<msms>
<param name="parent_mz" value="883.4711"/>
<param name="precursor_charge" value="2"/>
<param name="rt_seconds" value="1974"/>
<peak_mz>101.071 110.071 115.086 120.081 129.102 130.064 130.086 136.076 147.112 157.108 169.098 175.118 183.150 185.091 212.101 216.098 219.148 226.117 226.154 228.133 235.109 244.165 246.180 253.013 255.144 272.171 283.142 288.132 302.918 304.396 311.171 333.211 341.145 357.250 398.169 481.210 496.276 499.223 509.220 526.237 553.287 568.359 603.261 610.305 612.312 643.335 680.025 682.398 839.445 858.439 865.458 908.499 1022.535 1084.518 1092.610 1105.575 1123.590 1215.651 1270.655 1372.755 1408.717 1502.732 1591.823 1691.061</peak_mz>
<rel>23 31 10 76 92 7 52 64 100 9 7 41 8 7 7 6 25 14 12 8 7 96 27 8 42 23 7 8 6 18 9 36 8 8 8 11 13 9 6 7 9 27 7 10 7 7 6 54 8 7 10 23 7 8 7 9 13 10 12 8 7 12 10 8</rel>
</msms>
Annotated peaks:
147.112	y1 +K
246.180	y2 +V
333.211	y3 +S
496.276	y4 +Y
643.335	y5 +F
858.439	y7 +NT
1084.518	y9 +PE
568.359	b5
682.398	b6 +N
908.499	b8 +PE
1022.535	b9 +N
1123.590	b10 +T
1270.655	b11 +F
129.102	y1-H2O
130.086	y1-NH3
1591.823	y14-H2O
1105.575	b10-H2O
553.287	b10-H2O²⁺
1502.732	b13-H2O
212.101	NP internal
216.098	NT internal
228.133	IN internal
341.145	NPE internal
398.169	FYS internal
101.071	imm. Q
120.081	imm. F
136.076	imm. Y
Interpretation: RQAVINPENTFYSVK
Assignment confidence: fairly confident, 90%
Other contenders: none close
Mods: none
Molecular formula: C79H124N22O24
Calculated mass: 1764.9159 Da
Precursor error: +6.7 ppm
Intensity explained: 58%
Bond coverage: 9 of 14
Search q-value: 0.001
Measured neutral mass: 1764.928 Da

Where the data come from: The sample is from Prorocentrum donghaiense. Sample details: material: cells (field phytoplankton); setting: coastal sea, dinoflagellate bloom area; extract: tryptic peptides, high-pH reversed-phase fraction. The protein sample was treated with trypsin for digestion. MS2 spectra: HCD, acquired on Q Exactive HF.